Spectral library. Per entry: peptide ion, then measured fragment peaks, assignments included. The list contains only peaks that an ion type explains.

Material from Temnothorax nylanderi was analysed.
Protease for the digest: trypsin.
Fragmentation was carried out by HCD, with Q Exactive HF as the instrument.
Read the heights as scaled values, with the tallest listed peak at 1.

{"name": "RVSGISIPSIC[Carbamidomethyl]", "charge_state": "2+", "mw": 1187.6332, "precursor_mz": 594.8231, "masses": [133.043, 179.049, 280.168, 292.133, 298.176, 379.166, 476.218, 513.315, 600.351, 685.437, 713.432, 869.518, 879.500, 897.514, 982.603, 1010.599], "heights": [0.10, 1.00, 0.17, 0.27, 0.10, 0.05, 0.38, 0.06, 0.22, 0.74, 0.59, 0.13, 0.21, 0.28, 0.41, 0.12], "ann": ["C(cam) immonium", "y1", "SIP-H2O internal", "y2", "SIP internal", "y3", "y4", "b5", "b6", "a7", "b7", "a9", "b9-H2O", "b9", "a10", "b10"]}
Match probability: 99%

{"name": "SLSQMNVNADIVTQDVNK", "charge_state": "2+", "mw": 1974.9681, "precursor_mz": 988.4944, "masses": [173.129, 201.124, 216.099, 261.157, 398.205, 416.216, 444.215, 475.247, 547.252, 603.313, 704.363, 803.426, 916.523, 1031.536, 1102.587, 1216.625, 1315.677, 1429.737, 1560.781], "heights": [0.43, 0.47, 0.40, 0.25, 0.26, 0.26, 0.17, 0.19, 0.23, 0.20, 1.00, 0.68, 0.18, 0.33, 0.37, 0.91, 0.28, 0.43, 0.27], "ann": ["a2", "b2", "SQ internal", "y2", "b4-H2O", "b4", "VTQD internal", "y4", "b5", "y5", "y6", "y7", "y8", "y9", "y10", "y11", "y12", "y13", "y14"]}
Match probability: 99%